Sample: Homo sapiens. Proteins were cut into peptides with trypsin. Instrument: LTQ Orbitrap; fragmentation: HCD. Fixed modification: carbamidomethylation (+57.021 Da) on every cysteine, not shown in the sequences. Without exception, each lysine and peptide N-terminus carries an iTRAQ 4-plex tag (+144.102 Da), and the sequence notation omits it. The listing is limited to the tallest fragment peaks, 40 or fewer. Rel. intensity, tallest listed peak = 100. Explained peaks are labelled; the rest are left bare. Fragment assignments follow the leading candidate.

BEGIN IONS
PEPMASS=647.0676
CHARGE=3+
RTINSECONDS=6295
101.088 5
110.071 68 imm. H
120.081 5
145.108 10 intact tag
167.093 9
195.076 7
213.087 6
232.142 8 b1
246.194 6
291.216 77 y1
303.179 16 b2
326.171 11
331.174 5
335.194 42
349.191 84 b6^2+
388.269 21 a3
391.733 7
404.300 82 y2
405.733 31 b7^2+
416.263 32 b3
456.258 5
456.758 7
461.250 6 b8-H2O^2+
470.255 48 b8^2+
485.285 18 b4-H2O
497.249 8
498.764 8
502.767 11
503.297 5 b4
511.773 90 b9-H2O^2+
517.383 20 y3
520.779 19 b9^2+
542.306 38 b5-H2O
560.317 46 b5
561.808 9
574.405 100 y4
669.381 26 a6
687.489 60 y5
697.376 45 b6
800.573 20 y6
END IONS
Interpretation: SALSGHLETVILGLLK (99%)
Modified residues: only the fixed ones
Precursor error: +2.7 ppm
Explained intensity: 86%
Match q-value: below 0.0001
Precursor neutral mass: 1938.181 Da